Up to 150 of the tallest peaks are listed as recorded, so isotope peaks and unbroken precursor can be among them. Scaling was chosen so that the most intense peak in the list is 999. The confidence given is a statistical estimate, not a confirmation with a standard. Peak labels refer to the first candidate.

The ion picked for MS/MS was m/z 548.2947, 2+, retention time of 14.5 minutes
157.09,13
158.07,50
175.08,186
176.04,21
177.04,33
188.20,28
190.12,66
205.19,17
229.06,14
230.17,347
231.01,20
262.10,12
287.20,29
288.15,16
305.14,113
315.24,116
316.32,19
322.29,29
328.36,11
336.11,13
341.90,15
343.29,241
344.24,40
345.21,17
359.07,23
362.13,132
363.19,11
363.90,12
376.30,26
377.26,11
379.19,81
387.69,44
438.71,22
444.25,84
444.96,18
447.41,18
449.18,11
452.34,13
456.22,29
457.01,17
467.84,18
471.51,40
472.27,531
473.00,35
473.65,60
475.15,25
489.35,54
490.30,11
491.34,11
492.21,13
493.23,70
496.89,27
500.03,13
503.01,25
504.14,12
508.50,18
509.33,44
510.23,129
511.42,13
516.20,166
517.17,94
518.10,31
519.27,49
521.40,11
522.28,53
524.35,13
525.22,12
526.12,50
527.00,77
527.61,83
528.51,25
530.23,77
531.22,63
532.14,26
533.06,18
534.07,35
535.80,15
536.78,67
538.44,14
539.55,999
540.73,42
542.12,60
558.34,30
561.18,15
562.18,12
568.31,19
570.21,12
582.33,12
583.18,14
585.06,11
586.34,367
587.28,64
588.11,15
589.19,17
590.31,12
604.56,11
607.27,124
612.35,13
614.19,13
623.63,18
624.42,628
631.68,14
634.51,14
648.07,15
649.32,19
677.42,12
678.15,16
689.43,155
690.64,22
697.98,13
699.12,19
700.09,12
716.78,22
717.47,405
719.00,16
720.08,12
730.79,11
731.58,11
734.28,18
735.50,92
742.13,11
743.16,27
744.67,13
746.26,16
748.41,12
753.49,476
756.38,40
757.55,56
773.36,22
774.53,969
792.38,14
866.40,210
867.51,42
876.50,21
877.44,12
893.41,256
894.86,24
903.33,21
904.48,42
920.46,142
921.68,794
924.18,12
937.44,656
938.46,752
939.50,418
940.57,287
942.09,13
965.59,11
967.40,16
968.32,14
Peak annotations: 539.55 precursor-H2O²⁺, 774.53 b5, 921.68 b6, 624.42 y5, 472.27 b2, 753.49 y6, 717.47 b4, 586.34 b3, 343.29 b1, 175.08 y1, 689.43 a4, 362.13 y3-NH3, 510.23 y4, 607.27 y5-NH3, 315.24 a1, 305.14 y2-NH3, 735.50 y6-H2O, 444.25 a2, 379.19 y3, 493.23 y4-NH3, 587.28 b3 iso1, 757.55 b5-NH3, 904.48 b6-NH3, 756.38 b5-H2O, 558.34 a3, 322.29 y2, 511.42 y4 iso1, 363.19 y3-NH3 iso1
Interpretation: [+229.1629]-LENMGFR
Confidence: 99%
Modifications: a TMT 6/10/11-plex tag on the N-terminus | Molecular formula: C45[13C]4H79N12[15N]O13S | Monoisotopic mass: 1094.5746 Da | Matched intensity: 54% | Bonds covered: 6 of 6 | Source protein: Trafficking protein particle complex subunit 6B (TRAPPC6B, Q86SZ2) | Protein positions: 36-42 | Precursor neutral mass: 1094.575 Da | Stretches of unproven order: none

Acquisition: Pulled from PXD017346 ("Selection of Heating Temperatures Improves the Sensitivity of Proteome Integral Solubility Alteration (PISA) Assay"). The sample derives from Homo sapiens. Experimental condition: material: cell line lysate. Peptides were generated by digestion with trypsin. Fragmentation by CID; spectra measured on Orbitrap Fusion. Fragment m/z values are accurate only to about 0.5.